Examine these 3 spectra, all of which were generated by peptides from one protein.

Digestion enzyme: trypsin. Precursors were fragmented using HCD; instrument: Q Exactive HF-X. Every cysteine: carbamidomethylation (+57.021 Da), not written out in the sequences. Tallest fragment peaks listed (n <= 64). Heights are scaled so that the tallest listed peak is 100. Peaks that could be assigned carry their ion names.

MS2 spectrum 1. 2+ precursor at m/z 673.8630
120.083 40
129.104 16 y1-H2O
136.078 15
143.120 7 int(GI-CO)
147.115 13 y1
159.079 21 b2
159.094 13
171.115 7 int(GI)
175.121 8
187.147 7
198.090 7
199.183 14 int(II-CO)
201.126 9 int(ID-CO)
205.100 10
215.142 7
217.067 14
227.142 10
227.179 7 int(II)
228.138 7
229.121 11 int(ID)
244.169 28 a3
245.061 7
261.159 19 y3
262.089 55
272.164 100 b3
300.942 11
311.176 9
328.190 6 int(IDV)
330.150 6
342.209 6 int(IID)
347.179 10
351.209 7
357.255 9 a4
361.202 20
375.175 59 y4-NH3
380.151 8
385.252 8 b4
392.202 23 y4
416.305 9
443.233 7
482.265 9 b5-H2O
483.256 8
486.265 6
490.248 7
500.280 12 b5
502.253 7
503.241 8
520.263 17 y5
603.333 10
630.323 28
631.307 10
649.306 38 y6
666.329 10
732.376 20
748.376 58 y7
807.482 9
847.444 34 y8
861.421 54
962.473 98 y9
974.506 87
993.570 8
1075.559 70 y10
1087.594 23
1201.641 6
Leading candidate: TGIIDVVEQMGGK (confidence 99%)
Looks chimeric with: M[+15.9949]NIIEELEWR [z=2] - y1 175.121, b2 262.089, y2 361.202, y3 490.248, y4 603.333, y5 732.376, y6 861.421, y7 974.506, y8 1087.594, y9 1201.641

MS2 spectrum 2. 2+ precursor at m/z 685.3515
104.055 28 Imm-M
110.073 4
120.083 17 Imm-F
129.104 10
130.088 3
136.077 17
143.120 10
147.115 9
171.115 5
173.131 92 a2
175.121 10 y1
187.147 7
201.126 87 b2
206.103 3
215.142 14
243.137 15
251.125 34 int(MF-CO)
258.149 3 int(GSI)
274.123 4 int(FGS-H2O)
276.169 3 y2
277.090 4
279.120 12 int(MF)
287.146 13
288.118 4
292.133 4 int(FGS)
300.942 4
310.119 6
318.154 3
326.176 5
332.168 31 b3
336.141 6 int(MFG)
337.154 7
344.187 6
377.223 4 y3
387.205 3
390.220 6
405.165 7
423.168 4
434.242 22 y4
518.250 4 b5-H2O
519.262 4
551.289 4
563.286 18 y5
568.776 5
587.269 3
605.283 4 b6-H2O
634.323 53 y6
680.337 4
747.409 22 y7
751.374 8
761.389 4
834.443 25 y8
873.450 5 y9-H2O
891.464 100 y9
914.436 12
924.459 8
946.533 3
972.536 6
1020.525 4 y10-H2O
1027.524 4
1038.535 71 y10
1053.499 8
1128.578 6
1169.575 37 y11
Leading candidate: SIMFGSIAEGTTR (confidence 99%)
Looks chimeric with: LETLYAEFQEK [z=2] - y1 147.115, b2 243.137, b3 344.187, y4 551.289, y5 680.337, y6 751.374, y7 914.436, y8 1027.524, y9 1128.578

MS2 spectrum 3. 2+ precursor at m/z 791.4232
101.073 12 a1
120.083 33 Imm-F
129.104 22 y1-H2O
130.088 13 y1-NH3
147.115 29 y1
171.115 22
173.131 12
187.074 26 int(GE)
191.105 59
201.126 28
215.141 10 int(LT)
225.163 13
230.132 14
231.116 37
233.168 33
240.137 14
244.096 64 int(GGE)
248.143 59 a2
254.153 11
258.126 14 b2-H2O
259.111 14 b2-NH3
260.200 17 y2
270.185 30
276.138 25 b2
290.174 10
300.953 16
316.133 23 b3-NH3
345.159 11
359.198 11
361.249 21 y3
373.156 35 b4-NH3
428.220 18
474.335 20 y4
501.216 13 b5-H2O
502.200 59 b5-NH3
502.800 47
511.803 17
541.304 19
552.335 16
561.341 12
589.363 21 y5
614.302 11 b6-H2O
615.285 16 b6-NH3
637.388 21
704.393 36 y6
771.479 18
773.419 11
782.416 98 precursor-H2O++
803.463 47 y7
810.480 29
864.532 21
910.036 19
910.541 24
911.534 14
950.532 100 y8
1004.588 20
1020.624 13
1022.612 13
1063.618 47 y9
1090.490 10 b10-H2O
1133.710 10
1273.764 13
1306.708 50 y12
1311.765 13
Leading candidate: QFGGEIFVDDLTIK (confidence 99%)

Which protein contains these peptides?
3-phosphoshikimate 1-carboxyvinyltransferase (aroA, A0AAW9JVI0, Carnobacterium maltaromaticum).

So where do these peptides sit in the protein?
SIMFGSIAEGTTR (26-38), QFGGEIFVDDLTIK (202-215), TGIIDVVEQMGGK (263-275).

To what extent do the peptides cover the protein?
Out of 428 residues, 40; that is 9%.